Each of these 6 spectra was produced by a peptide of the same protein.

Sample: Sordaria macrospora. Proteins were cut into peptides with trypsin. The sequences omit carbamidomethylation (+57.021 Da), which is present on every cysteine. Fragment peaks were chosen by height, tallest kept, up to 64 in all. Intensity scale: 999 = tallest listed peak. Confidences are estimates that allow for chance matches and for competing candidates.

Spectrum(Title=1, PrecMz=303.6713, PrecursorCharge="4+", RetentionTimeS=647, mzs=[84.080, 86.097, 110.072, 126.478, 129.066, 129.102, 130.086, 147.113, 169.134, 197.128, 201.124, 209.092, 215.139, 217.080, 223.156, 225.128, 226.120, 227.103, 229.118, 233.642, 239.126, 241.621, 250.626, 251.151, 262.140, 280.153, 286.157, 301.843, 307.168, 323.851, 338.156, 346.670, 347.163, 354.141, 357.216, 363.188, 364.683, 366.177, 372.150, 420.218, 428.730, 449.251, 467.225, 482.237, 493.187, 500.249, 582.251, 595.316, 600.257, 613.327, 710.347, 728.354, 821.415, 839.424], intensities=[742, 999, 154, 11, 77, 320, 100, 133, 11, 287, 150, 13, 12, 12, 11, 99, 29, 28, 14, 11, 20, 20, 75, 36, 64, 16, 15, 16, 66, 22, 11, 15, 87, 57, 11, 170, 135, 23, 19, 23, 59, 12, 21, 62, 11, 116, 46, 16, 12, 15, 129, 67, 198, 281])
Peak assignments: 147.113 y1, 262.140 y2, 363.188 y3, 500.249 y4, 250.626 y4^2, 613.327 y5, 307.168 y5^2, 728.354 y6, 364.683 y6^2, 428.730 y7^2, 286.157 y7^3, 323.851 y8^3, 129.102 y1-H2O, 130.086 y1-NH3, 482.237 y4-H2O, 241.621 y4-H2O^2, 595.316 y5-H2O, 710.347 y6-H2O, 839.424 y7-NH3, 420.218 y7-NH3^2, 215.139 a2, 201.124 internal DL-CO, 217.080 internal TD, 223.156 internal LH-CO, 229.118 internal DL, 251.151 internal LH, 354.141 internal HTD, 357.216 internal IKD, 366.177 internal DLH, 467.225 internal DLHT, 84.080 immonium K-NH3, 86.097 immonium L/I, 110.072 immonium H
Possible identities:
1) EIIKDLHTDK, almost certain

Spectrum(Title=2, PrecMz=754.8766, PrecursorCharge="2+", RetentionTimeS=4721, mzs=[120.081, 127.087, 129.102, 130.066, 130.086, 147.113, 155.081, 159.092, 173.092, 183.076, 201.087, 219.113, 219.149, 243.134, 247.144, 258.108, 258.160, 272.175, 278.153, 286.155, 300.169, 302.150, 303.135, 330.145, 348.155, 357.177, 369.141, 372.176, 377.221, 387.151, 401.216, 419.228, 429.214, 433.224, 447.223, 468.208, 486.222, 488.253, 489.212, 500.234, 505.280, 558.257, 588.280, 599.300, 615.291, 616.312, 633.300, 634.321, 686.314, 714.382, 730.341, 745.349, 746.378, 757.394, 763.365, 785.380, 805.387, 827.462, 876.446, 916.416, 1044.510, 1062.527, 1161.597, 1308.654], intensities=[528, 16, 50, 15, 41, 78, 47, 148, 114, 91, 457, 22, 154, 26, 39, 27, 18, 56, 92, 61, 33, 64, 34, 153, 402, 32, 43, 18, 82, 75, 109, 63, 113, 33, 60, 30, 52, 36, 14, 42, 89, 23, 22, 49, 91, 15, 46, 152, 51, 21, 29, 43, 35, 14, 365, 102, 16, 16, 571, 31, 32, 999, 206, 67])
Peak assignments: 147.113 y1, 278.153 y2, 377.221 y3, 505.280 y4, 634.321 y5, 763.365 y6, 876.446 y7, 1062.527 y8, 1161.597 y9, 1308.654 y10, 201.087 b2, 348.155 b3, 447.223 b4, 633.300 b5, 129.102 y1-H2O, 130.086 y1-NH3, 488.253 y4-NH3, 616.312 y5-H2O, 745.349 y6-H2O, 1044.510 y8-H2O, 183.076 b2-H2O, 330.145 b3-H2O, 429.214 b4-H2O, 615.291 b5-H2O, 173.092 a2, 419.228 a4, 219.113 internal AF, 219.149 internal FV-CO, 243.134 internal LE, 247.144 internal FV, 258.108 internal EQ, 258.160 internal VW-CO, 272.175 internal WL-CO, 286.155 internal VW, 300.169 internal WL, 357.177 internal EQV, 369.141 internal EEQ-H2O, 372.176 internal LEE, 387.151 internal EEQ, 433.224 internal FVW, 486.222 internal EEQV, 500.234 internal LEEQ, 558.257 internal WLEE, 120.081 immonium F, 159.092 immonium W
Possible identities:
1) EAFVWLEEQVMK, almost certain

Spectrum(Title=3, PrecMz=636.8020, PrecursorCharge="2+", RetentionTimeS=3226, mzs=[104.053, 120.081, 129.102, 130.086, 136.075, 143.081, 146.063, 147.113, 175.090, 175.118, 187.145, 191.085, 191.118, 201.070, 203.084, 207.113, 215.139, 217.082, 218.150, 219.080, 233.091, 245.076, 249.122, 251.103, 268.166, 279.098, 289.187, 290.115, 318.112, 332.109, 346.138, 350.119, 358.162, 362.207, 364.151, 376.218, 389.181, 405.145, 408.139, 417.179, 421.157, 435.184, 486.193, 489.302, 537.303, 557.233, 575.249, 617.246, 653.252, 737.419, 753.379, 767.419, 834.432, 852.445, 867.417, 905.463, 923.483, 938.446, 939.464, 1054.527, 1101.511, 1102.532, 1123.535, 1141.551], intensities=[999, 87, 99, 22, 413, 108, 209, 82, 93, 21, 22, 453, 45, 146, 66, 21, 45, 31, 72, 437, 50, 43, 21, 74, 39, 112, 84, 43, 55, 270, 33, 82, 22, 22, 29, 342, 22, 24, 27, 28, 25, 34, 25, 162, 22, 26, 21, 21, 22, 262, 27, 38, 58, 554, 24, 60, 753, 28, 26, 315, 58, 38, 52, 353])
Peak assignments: 147.113 y1, 218.150 y2, 289.187 y3, 376.218 y4, 489.302 y5, 737.419 y7, 852.445 y8, 923.483 y9, 1054.527 y10, 1141.551 y11, 219.080 b2, 350.119 b3, 421.157 b4, 129.102 y1-H2O, 130.086 y1-NH3, 834.432 y8-H2O, 1123.535 y11-H2O, 201.070 b2-H2O, 332.109 b3-H2O, 191.085 a2, 143.081 internal AA, 175.090 internal MA-CO, 203.084 internal MA, 217.082 internal DT, 249.122 internal TF, 290.115 internal SMA, 318.112 internal MAD, 346.138 internal DTF-H2O, 362.207 internal TFI, 364.151 internal DTF, 405.145 internal SMAD, 435.184 internal ADTF, 104.053 immonium M, 120.081 immonium F
Possible identities:
1) MSMADTFISAAK, almost certain
Probable co-eluting peptide: YDELATLYANSEFKDK (3+, m/z 636.30): 279.098 b2, 408.139 b3, 537.303 y4, 753.379 y6, 867.417 y7

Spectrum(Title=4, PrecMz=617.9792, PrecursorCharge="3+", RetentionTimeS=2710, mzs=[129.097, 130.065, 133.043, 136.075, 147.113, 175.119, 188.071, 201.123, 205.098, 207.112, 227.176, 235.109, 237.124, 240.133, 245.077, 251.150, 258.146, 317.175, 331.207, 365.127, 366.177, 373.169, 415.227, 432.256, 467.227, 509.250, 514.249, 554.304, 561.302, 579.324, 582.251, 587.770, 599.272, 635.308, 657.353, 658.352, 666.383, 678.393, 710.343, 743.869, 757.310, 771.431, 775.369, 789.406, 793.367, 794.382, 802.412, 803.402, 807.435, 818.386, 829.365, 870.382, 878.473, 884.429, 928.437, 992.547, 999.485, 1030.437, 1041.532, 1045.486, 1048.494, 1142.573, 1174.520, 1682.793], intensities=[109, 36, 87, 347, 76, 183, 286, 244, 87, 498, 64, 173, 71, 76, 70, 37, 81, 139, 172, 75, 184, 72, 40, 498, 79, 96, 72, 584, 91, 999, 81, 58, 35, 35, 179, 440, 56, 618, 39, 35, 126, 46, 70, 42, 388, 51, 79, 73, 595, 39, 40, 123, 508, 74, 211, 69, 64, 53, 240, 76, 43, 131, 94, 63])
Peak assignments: 175.119 y1, 331.207 y3, 432.256 y4, 579.324 y5, 678.393 y6, 807.435 y7, 878.473 y8, 1041.532 y9, 1142.573 y10, 743.869 y13^2, 366.177 b3, 467.227 b4, 582.251 b5, 710.343 b6, 1045.486 b9, 1174.520 b10, 587.770 b10^2, 415.227 y4-NH3, 803.402 y14-H2O^2, 794.382 b7-NH3, 514.249 b9-H2O^2, 201.123 a2, 207.112 internal YA-CO, 235.109 internal YA, 240.133 internal TGV-H2O, 251.150 internal LH, 258.146 internal TGV, 136.075 immonium Y
Possible identities:
1) DLHTDKTYAEVFTGVR, almost certain

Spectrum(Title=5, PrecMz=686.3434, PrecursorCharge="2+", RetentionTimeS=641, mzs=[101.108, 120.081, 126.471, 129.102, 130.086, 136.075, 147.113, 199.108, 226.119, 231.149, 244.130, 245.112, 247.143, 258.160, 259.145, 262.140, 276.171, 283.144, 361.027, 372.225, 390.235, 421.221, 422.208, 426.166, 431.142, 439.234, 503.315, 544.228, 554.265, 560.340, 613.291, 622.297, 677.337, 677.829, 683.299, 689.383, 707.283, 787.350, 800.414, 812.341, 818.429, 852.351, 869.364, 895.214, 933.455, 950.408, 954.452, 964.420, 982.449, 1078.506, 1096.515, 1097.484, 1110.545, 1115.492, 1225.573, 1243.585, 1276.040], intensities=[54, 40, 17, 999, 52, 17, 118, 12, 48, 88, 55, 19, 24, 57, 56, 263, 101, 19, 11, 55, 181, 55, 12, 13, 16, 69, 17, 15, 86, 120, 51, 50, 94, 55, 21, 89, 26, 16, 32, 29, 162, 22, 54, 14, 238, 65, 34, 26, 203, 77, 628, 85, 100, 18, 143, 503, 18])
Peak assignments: 147.113 y1, 262.140 y2, 390.235 y3, 503.315 y4, 560.340 y5, 689.383 y6, 818.429 y7, 933.455 y8, 1096.515 y9, 1243.585 y10, 622.297 y10^2, 276.171 b2, 439.234 b3, 554.265 b4, 683.299 b5, 812.341 b6, 869.364 b7, 982.449 b8, 1110.545 b9, 1225.573 b10, 613.291 b10^2, 129.102 y1-H2O, 130.086 y1-NH3, 244.130 y2-H2O, 245.112 y2-NH3, 372.225 y3-H2O, 800.414 y7-H2O, 1078.506 y9-H2O, 258.160 b2-H2O, 259.145 b2-NH3, 421.221 b3-H2O, 422.208 b3-NH3, 852.351 b7-NH3, 101.108 a1, 954.452 a8, 677.337 prec-H2O^2, 677.829 prec-NH3^2, 426.166 internal FYD, 431.142 internal DEEG, 120.081 immonium F, 136.075 immonium Y
Possible identities:
1) KFYDEEGIKDK, almost certain

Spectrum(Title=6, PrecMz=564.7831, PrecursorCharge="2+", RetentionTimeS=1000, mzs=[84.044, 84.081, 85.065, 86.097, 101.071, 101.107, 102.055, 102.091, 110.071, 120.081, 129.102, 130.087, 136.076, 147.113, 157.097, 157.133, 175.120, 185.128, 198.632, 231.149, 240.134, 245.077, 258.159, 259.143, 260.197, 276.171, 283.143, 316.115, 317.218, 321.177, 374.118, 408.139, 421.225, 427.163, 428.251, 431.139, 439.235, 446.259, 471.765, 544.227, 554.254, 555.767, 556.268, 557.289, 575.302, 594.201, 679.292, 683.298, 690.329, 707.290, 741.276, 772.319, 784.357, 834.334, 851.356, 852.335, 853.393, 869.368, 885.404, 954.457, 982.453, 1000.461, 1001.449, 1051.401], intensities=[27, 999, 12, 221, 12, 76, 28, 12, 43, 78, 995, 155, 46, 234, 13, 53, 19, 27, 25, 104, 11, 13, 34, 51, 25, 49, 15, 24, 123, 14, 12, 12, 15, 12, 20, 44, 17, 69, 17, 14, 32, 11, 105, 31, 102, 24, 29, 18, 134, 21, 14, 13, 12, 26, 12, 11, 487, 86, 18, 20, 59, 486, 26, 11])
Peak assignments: 147.113 y1, 260.197 y2, 317.218 y3, 446.259 y4, 575.302 y5, 690.329 y6, 853.393 y7, 1000.461 y8, 276.171 b2, 439.235 b3, 554.254 b4, 683.298 b5, 869.368 b7, 982.453 b8, 129.102 y1-H2O, 130.087 y1-NH3, 428.251 y4-H2O, 557.289 y5-H2O, 258.159 b2-H2O, 259.143 b2-NH3, 421.225 b3-H2O, 851.356 b7-H2O, 852.335 b7-NH3, 101.107 a1, 954.457 a8, 556.268 prec-NH3^2, 245.077 internal DE, 316.115 internal EEG, 374.118 internal DEE, 408.139 internal YDE, 431.139 internal DEEG, 84.044 immonium E-H2O, 84.081 immonium K-NH3, 86.097 immonium L/I, 102.055 immonium E, 120.081 immonium F, 136.076 immonium Y
Possible identities:
1) KFYDEEGIK, almost certain

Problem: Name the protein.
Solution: nicotinate phosphoribosyltransferase (SMACR_01330, A0A8S8ZW58).

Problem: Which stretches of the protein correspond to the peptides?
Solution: EAFVWLEEQVMK (55-66), MSMADTFISAAK (306-317), EIIKDLHTDK (318-327), DLHTDKTYAEVFTGVR (322-337), KFYDEEGIK (352-360), KFYDEEGIKDK (352-362).

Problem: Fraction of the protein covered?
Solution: 12%, that is 55 of 477 residues.